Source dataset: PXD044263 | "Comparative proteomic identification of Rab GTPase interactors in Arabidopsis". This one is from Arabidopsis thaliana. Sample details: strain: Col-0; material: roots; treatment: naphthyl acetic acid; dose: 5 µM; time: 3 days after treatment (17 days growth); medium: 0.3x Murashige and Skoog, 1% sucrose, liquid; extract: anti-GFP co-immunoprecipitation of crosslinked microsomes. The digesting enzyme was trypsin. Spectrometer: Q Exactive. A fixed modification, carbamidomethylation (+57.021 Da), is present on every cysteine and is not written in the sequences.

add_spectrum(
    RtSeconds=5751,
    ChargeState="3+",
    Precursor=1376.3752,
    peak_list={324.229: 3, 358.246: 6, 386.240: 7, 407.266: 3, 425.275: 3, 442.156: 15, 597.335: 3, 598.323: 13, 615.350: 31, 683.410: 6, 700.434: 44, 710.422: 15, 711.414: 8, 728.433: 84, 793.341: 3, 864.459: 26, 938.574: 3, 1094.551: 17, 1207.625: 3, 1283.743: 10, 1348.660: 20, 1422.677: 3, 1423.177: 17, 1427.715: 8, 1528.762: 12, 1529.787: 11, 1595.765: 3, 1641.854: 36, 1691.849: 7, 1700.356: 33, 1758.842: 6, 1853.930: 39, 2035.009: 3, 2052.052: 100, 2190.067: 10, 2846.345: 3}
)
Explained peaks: 324.229 internal IPI | 358.246 a4 | 386.240 b4 | 425.275 internal PILT | 442.156 internal PNDD | 597.335 b6-H2O | 598.323 b6-NH3 | 615.350 b6 | 700.434 a7 | 710.422 b7-H2O | 711.414 b7-NH3 | 728.433 b7 | 864.459 y7 | 938.574 b9 | 1094.551 y9 | 1207.625 y10 | 1283.743 b12 | 1422.677 y25^2+ | 1427.715 y12 | 1528.762 y13 | 1641.854 y14 | 1691.849 y30-NH3^2+ | 1700.356 y30^2+ | 1853.930 y16 | 2035.009 y18-NH3 | 2052.052 y18
Potential peptides:
  KGSITQIPILTMPNDDITHPTPDLTGYITEGQIYIDR (90%)
PTMs: none
Precursor error: +2.5 ppm
Backbone bonds with an ion: 13 of 36
Precursor neutral mass: 4126.104 Da